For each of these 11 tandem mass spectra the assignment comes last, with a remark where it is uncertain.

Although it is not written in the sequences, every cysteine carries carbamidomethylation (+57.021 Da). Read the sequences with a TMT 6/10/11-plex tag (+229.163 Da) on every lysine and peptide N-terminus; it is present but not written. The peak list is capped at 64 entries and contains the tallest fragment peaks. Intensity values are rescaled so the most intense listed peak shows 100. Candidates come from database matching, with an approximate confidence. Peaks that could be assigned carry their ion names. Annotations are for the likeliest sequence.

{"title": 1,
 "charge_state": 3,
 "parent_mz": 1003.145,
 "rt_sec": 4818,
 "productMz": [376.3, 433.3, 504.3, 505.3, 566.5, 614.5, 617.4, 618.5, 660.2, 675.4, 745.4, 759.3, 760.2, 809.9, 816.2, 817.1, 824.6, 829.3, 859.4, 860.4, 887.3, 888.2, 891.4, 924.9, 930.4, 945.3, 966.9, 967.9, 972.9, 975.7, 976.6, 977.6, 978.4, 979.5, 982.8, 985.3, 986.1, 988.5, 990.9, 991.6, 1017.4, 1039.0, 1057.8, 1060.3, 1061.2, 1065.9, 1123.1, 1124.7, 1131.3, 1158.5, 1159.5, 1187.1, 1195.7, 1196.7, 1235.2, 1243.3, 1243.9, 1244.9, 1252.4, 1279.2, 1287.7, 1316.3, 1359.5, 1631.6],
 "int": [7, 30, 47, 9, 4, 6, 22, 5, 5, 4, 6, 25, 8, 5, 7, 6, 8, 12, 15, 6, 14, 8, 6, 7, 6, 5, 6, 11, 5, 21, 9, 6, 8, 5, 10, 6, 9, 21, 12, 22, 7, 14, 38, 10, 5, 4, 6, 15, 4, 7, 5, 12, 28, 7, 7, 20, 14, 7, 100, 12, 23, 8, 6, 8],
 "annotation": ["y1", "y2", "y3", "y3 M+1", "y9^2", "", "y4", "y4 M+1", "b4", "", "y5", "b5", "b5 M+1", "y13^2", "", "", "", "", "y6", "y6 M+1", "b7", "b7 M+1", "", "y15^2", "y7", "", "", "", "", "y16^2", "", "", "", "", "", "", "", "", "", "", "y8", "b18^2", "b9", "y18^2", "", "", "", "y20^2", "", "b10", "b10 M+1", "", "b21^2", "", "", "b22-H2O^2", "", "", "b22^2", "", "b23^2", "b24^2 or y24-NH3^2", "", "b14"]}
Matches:
#1 EGDEVGAGITDDNEDENSANQIAGK as its M+1 isotope | 0.99
PTMs: only the fixed ones | Formula: C116[13C]8H198N32[15N]2O52 | Backbone bonds with an ion: 16 of 24 | Protein match: Integrator complex subunit 14 (Ints14, Q8R3P6) | Location: 281-305

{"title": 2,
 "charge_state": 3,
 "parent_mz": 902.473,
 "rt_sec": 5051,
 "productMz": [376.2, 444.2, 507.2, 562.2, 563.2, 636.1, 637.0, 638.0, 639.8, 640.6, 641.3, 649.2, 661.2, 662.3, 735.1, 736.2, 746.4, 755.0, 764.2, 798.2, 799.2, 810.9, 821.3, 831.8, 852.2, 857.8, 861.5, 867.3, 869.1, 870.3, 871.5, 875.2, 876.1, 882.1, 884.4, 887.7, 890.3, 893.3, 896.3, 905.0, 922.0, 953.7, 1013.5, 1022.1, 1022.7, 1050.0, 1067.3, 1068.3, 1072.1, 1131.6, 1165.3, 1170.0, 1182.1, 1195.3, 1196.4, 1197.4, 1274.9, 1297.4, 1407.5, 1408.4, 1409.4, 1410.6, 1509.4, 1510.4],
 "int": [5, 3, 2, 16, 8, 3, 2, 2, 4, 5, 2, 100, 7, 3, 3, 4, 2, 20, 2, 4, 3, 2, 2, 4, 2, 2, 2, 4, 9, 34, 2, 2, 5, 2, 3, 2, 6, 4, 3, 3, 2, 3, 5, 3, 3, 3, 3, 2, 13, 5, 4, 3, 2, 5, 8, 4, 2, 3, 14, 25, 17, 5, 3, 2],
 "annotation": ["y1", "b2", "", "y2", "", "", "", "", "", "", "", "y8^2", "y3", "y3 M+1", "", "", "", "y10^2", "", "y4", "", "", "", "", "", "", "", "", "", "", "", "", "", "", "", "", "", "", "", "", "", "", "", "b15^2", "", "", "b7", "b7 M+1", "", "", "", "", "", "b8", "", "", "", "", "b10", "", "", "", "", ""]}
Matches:
#1 LTPSFEYQPDPWNTHVWK as its M+2 isotope | 0.98
PTMs: only the fixed ones | Formula: C123[13C]8H185N27[15N]2O33 | Backbone bonds with an ion: 8 of 17 | Protein match: Nitric oxide synthase 1 (Nos1, Q9Z0J4) | Location: 700-717

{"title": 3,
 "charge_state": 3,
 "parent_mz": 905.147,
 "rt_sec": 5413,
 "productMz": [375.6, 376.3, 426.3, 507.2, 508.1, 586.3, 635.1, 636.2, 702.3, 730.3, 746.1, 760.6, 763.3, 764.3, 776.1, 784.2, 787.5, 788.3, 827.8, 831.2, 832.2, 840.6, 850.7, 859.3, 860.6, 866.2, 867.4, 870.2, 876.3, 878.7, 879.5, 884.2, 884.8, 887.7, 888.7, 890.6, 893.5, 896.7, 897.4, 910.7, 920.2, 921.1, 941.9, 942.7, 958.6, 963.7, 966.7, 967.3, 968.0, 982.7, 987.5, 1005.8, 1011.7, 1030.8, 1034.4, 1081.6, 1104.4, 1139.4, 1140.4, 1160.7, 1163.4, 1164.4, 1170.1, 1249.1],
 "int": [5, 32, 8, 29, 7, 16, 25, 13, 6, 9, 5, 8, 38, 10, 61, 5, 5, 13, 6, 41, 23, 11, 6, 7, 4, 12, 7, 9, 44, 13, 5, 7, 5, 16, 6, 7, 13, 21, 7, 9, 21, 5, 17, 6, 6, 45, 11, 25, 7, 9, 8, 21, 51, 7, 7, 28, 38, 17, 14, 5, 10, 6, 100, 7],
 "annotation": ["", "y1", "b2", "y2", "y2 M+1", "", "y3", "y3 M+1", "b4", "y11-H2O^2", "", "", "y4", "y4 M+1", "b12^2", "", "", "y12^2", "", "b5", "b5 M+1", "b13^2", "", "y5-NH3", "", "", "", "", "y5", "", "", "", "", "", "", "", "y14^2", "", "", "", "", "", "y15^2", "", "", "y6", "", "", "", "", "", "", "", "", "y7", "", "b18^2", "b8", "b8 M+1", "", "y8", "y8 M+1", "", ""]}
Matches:
#1 PVFEEPPNPTNVEASLQQMK | 0.99
PTMs: only the fixed ones | Formula: C115[13C]8H195N27[15N]2O37S | Backbone bonds with an ion: 13 of 19 | Protein match: Tropomodulin-2 (Tmod2, Q9JKK7) | Location: 174-193

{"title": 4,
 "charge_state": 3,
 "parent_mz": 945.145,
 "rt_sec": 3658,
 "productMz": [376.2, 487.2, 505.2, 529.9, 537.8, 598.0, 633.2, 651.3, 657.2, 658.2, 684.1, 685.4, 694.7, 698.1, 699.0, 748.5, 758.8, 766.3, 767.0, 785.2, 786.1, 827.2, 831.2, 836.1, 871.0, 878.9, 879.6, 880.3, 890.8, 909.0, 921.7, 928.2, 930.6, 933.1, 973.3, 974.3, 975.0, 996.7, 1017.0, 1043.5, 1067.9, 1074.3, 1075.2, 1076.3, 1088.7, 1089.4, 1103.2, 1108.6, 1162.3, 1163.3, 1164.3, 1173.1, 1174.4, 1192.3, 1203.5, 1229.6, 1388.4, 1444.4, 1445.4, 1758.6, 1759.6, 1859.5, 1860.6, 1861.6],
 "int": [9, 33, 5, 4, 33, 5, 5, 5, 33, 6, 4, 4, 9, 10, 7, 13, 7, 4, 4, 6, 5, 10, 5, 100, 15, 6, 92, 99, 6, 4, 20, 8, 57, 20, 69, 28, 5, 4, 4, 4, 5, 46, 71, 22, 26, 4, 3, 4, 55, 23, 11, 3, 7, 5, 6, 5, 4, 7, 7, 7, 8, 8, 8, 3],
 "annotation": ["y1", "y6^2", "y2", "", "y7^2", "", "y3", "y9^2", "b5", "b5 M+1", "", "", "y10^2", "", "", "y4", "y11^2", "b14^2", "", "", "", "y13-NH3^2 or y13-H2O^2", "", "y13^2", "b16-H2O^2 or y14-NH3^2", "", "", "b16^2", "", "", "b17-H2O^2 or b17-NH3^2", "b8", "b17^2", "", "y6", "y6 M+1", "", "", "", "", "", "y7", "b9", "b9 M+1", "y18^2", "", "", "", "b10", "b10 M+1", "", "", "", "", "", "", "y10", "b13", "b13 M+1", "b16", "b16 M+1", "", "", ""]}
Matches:
#1 QGGGQPSSFSPGQSQVTPQDQEK as its M+1 isotope | 0.50
#2 Q(deam)GGGQPSSFSPGQSQVTPQDQEK | 0.45
Protein match: Cleavage stimulation factor subunit 2 tau variant (Cstf2t, Q8C7E9) | Location: 570-592

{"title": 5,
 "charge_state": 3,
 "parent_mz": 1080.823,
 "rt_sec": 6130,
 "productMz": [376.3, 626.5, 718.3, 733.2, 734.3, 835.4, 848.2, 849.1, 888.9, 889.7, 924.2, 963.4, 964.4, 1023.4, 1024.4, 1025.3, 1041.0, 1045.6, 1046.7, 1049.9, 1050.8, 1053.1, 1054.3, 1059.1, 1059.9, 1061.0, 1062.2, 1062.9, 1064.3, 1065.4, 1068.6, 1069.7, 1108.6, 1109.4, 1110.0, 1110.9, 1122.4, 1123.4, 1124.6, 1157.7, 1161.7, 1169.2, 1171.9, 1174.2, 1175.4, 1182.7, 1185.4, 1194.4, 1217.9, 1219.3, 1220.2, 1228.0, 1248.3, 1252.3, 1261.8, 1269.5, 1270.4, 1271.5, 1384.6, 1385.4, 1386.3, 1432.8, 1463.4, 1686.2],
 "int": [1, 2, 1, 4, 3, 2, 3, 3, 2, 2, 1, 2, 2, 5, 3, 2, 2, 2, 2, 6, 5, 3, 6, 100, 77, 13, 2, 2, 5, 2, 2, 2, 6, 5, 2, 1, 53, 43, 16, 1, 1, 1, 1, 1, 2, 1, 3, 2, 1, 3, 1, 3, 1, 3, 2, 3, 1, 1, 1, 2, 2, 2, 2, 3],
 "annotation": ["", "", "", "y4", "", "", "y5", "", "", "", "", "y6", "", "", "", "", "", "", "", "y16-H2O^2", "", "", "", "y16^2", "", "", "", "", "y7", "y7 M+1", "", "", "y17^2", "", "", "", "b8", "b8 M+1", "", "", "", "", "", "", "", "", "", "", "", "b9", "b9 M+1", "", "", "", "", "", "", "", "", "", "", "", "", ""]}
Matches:
#1 EEETSSMVPQDPEDELETDDPEMK as its M+2 isotope | 0.98
PTMs: only the fixed ones | Formula: C128[13C]8H214N28[15N]2O56S2 | Backbone bonds with an ion: 7 of 23 | Protein match: Calcium/calmodulin-dependent protein kinase type IV (Camk4, P08414) | Location: 407-430

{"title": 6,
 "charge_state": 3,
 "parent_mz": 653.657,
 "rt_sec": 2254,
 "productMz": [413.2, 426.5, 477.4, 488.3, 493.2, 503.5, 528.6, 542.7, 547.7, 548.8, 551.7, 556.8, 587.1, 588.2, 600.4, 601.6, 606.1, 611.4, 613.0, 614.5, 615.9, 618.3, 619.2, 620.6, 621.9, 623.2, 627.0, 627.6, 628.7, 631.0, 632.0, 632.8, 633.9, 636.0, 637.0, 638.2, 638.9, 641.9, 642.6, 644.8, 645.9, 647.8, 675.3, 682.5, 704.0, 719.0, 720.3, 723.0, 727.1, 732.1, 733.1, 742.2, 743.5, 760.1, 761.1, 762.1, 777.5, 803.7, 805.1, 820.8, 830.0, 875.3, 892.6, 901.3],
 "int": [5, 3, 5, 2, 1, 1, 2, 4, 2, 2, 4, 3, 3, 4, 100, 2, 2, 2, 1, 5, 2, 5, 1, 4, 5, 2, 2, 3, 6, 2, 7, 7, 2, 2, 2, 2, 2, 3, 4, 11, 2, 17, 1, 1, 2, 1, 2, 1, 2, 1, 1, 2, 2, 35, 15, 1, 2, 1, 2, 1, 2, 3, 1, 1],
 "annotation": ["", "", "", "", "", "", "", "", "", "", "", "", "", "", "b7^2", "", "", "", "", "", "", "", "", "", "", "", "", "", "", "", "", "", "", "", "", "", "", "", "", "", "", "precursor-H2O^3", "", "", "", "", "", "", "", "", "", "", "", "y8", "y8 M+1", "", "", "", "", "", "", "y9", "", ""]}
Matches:
#1 RFYEQMN(deam)GPVTSGSR | 0.99
PTMs: deamidation on N7 | Formula: C81[13C]4H132N23[15N]O27S | Backbone bonds with an ion: 2 of 14 | Protein match: Elongation factor 1-delta (Eef1d, P57776) | Location: 24-38

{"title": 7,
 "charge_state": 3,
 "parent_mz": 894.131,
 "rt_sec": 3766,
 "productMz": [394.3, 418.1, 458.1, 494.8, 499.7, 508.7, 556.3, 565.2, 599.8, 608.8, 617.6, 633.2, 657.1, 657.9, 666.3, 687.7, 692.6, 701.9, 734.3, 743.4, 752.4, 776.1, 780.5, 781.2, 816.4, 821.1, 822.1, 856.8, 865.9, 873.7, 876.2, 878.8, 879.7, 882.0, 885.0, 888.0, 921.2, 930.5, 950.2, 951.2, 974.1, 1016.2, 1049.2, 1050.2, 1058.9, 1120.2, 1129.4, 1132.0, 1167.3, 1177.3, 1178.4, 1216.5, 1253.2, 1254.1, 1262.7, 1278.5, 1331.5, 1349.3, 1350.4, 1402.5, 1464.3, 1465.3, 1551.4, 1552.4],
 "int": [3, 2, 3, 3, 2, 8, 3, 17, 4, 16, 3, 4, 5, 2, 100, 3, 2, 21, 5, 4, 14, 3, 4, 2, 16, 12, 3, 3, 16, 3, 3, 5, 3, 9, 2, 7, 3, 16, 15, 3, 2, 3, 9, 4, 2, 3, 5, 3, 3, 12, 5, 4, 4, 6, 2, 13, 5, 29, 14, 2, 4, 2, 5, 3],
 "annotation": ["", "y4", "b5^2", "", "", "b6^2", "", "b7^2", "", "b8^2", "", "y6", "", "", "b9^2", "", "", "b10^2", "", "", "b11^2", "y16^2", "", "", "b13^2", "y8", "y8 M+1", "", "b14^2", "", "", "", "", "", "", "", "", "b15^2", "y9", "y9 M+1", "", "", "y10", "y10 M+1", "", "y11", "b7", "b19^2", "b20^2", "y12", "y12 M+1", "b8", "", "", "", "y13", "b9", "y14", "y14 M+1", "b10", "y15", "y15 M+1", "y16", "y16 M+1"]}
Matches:
#1 KAEGATLSN(deam)ATGAVESTSQAGDR | 0.99
PTMs: deamidation on N9 | Formula: C104[13C]8H188N30[15N]2O43 | Backbone bonds with an ion: 14 of 22 | Protein match: Protein kinase C and casein kinase substrate in neurons protein 1 (Pacsin1, Q61644) | Location: 319-341

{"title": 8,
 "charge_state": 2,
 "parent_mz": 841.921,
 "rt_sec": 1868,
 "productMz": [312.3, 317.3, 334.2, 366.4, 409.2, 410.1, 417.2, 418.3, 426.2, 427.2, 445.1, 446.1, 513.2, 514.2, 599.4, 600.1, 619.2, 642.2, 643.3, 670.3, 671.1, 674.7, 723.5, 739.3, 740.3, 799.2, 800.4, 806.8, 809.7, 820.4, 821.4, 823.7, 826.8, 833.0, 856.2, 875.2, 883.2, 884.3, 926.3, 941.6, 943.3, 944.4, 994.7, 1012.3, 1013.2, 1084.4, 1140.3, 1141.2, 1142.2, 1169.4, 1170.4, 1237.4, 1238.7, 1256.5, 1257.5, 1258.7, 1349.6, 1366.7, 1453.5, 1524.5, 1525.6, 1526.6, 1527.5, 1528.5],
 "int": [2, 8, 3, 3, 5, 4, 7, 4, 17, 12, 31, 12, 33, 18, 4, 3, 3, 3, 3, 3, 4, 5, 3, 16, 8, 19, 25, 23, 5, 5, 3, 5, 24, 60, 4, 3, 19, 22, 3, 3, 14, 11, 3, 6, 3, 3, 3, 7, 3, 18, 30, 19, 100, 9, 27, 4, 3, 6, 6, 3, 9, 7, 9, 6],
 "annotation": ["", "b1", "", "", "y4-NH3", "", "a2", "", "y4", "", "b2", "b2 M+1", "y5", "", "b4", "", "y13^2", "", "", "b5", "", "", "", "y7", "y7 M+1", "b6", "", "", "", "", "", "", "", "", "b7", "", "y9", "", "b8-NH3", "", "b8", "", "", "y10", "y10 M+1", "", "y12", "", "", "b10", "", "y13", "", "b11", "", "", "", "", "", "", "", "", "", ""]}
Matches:
#1 SQPGAEGSPESPPGR as its M+1 isotope | 0.99
PTMs: only the fixed ones | Formula: C67[13C]4H113N20[15N]O26 | Backbone bonds with an ion: 10 of 14 | Protein match: Muscarinic acetylcholine receptor M1 (Chrm1, P12657) | Location: 244-258

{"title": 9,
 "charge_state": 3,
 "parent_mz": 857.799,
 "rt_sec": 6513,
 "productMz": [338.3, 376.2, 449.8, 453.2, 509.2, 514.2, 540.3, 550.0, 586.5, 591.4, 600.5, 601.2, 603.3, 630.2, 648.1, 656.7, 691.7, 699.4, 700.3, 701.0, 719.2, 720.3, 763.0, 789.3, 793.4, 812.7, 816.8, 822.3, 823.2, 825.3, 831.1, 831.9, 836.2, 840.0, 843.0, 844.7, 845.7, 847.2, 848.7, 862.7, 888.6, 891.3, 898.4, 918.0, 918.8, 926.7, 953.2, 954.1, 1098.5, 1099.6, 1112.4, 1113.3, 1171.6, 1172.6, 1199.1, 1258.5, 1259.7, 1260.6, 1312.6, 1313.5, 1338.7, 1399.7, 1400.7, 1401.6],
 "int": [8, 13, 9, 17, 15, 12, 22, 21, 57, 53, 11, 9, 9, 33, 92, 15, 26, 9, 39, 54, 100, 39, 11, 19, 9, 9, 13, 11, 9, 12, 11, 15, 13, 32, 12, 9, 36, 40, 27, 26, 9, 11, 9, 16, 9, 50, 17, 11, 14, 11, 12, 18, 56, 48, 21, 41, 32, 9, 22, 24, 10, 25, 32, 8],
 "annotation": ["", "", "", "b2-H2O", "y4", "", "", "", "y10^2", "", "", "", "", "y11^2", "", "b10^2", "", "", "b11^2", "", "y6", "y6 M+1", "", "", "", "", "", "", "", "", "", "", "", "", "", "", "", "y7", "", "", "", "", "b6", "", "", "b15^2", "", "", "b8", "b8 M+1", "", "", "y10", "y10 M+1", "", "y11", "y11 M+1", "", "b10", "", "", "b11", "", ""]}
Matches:
#1 LQQADIEATLSPNLQPLGNYR as its M+1 isotope | 0.90
PTMs: only the fixed ones | Formula: C110[13C]4H185N30[15N]O36 | Backbone bonds with an ion: 7 of 20 | Protein match: PNMA family member 8B (Pnma8b, G3X9N3) | Location: 30-50

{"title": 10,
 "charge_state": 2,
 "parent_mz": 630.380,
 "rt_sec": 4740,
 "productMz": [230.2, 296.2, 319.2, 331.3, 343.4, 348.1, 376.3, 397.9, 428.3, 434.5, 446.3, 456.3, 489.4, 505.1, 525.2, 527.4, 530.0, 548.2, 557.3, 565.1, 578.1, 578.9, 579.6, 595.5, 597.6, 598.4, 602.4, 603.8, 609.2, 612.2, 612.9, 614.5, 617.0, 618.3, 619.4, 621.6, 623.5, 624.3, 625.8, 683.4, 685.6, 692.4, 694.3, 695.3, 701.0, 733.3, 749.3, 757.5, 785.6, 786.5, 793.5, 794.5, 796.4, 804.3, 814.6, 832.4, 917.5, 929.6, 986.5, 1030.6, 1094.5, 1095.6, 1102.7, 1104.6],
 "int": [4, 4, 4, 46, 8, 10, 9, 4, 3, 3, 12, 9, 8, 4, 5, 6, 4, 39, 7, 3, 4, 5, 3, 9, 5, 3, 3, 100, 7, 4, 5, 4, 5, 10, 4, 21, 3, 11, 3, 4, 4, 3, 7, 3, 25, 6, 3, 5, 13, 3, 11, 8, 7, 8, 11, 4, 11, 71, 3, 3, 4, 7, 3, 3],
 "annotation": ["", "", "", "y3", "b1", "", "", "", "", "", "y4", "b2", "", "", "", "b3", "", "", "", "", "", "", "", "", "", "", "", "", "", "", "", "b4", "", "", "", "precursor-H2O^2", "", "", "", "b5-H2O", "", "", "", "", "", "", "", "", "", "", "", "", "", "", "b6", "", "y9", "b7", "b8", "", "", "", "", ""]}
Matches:
#1 LLASSIN(deam)GVR | 0.99
PTMs: deamidation on N7 | Formula: C52[13C]4H99N14[15N]O17 | Backbone bonds with an ion: 7 of 9 | Protein match: E3 ubiquitin-protein ligase TRIM32 (Trim32, Q8CH72) | Location: 52-61

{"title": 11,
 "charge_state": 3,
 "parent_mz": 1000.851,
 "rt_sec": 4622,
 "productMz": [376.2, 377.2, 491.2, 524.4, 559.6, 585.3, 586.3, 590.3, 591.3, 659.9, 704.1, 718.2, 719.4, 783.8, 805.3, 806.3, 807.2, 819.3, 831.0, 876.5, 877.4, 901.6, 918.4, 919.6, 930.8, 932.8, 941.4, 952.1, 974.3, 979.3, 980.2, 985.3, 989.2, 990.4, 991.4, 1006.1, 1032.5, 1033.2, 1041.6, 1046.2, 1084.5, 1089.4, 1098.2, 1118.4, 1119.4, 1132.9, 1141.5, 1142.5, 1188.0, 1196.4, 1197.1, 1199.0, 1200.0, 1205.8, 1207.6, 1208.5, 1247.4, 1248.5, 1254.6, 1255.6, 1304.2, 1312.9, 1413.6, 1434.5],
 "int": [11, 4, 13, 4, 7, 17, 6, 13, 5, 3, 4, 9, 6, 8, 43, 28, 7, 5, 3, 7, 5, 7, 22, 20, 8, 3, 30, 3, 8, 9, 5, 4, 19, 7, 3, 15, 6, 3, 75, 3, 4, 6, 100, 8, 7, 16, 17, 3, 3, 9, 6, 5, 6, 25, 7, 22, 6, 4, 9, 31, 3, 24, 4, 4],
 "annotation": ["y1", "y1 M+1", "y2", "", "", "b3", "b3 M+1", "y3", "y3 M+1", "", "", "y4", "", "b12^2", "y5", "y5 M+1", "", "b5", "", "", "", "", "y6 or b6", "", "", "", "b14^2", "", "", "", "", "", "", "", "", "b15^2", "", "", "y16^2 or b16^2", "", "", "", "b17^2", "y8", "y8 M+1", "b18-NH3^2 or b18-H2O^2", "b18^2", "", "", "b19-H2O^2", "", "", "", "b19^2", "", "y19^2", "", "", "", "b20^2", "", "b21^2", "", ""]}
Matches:
#1 LIEPHVQASN(deam)SCWEEAISQVDK as its M+1 isotope | 0.60
#2 LIEPHVQASNSCWEEAISQVDK as its M+2 isotope | 0.20
#3 LIEPHVQASNSCWEEAISQ(deam)VDK as its M+1 isotope | 0.05
Protein match: Vezatin (Vezt, Q3ZK22) | Location: 477-498

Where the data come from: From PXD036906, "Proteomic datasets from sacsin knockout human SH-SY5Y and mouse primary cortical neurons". The sample originates from Mus musculus. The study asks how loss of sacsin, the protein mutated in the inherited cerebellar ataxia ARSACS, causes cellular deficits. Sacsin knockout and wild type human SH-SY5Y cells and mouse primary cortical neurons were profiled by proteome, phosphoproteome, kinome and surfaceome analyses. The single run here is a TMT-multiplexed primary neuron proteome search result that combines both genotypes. Protease: trypsin. Ion dissociation was performed by CID. Fragment m/z values are accurate only to about 0.5.